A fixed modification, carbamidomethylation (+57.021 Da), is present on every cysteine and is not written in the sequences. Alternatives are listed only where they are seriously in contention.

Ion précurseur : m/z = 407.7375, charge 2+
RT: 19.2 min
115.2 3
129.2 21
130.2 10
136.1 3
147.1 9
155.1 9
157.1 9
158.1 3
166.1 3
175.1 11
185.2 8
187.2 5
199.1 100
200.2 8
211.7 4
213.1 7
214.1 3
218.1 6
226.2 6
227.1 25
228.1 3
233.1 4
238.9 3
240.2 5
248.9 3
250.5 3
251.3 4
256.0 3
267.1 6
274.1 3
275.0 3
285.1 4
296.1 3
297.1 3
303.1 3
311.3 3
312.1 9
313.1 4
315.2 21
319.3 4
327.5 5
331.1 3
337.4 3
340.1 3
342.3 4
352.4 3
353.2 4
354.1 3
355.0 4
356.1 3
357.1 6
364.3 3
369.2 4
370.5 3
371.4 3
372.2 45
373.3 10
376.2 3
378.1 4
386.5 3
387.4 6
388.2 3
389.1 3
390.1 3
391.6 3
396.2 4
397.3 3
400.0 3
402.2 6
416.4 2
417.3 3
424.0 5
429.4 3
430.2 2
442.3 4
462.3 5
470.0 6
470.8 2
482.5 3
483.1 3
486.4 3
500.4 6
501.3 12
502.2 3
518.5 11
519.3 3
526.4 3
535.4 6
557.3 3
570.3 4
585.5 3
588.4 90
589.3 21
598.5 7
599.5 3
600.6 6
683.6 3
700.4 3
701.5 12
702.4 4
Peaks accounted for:
147.1 y1 +K
218.1 y2 +A
315.2 y3 +P
372.2 y4 +G
501.3 y5 +E
588.4 y6 +S
701.5 y7 +L
227.1 b2 +LL
129.2 y1-H2O
570.3 y6-H2O
199.1 a2
373.3 y4 isotope
502.2 y5 isotope
589.3 y6 isotope
702.4 y7 isotope
Sequence: LLSEGPAK (high)
PTMs: none
Theoretical neutral mass: 813.4596 Da
Mass error: +1.0 ppm
Matched intensity: 51%
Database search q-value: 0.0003
Observed mass: 813.460 Da
Residues whose order the peaks leave open: none

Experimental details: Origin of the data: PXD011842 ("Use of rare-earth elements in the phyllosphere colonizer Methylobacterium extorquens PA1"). In terms of species, the sample is from Methylorubrum extorquens PA1. Experimental condition: strain: PA1; material: bacterial cells. Digestion enzyme: trypsin. Mass spectrometer: Orbitrap Fusion. Fragmentation method: HCD. The fragment scans are low resolution (about ±0.5 m/z).